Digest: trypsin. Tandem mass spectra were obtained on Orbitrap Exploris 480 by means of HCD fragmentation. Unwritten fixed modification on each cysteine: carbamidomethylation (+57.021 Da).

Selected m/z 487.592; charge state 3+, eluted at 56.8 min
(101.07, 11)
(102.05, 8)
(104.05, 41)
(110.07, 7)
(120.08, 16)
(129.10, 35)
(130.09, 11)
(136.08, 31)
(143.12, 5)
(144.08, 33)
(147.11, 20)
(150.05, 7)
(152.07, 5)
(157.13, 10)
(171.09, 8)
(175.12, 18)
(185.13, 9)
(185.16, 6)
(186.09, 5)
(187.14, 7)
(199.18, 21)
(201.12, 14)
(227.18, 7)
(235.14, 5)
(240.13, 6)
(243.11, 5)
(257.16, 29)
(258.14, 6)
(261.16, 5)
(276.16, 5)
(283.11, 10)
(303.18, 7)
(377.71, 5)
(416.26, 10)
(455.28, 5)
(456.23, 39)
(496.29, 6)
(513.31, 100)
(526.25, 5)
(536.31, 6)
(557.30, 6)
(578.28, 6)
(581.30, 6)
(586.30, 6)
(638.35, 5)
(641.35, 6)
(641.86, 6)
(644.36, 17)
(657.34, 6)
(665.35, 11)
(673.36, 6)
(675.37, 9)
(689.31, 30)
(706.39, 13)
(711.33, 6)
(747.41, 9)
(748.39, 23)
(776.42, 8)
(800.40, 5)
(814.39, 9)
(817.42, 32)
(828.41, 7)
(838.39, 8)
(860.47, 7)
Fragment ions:
- 513.31: y4
- 104.05: immonium M
- 817.42: b8
- 257.16: y4(2+)
- 175.12: y1
- 644.36: y5
- 120.08: immonium F
- 101.07: immonium Q
- 416.26: y3
- 102.05: immonium E
- 303.18: y2
- 557.30: b5-H2O
- 496.29: y4-NH3
- 800.40: b8-NH3
- 243.11: int(GGQ)
Peptide candidates: {"KIGFEGGQMPLQR": 0.65, "KIGFEGGQMPIQR": 0.20}
The sequence fits with Ile and with Leu.
Precursor neutral mass: 1459.754 Da